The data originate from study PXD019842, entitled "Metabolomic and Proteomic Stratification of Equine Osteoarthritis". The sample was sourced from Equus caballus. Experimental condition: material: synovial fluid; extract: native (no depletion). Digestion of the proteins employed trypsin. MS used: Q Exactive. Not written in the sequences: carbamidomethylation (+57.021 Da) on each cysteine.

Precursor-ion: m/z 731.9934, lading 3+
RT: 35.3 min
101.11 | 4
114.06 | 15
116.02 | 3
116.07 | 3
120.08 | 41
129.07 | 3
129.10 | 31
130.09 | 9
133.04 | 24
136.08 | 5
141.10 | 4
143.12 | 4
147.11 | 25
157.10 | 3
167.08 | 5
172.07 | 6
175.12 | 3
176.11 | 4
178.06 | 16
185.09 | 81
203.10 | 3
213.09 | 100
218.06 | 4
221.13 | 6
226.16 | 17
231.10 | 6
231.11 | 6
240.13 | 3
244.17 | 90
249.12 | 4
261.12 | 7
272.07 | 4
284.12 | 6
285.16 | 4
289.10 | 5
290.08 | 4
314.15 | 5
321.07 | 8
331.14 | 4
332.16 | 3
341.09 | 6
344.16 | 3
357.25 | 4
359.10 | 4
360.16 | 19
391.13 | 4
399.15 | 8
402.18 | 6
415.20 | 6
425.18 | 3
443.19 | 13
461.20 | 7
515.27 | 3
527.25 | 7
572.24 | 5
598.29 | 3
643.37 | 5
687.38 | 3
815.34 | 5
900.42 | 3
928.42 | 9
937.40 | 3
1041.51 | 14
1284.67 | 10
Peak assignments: b2 = 213.09 | y2 = 244.17 | a2 = 185.09 | imm(F) = 120.08 | y1-H2O = 129.10 | y1 = 147.11 | imm(C(cam)) = 133.04 | b3 = 360.16 | y2-H2O = 226.16 | b4-H2O = 443.19 | y12 = 1284.67 | y1-NH3 = 130.09 | internal-CC = 321.07 | internal-PADD = 399.15 | b4 = 461.20 | internal-PADDK = 527.25 | internal-TE = 231.10 | internal-FT-H2O = 231.11 | internal-AGCL = 402.18 | internal-FT-CO = 221.13 | internal-PAD = 284.12 | internal-AGC = 289.10 | b5-H2O = 572.24 | internal-TEC = 391.13 | imm(K) = 101.11 | internal-GC = 218.06 | internal-FT = 249.12 | internal-GCL = 331.14 | internal-EC-H2O = 272.07 | internal-EC = 290.08 | y3 = 357.25 | internal-TE-CO = 203.10 | internal-PADDKA = 598.29 | a3 = 332.16 | internal-AG = 129.07 | y6 = 687.38
Interpretation: [Delta:H(2)C(2)]-ADFTECCPADDKAGCLIPK
Confidence in the match: low, 40%
Precursor neutral mass: 2192.958 Da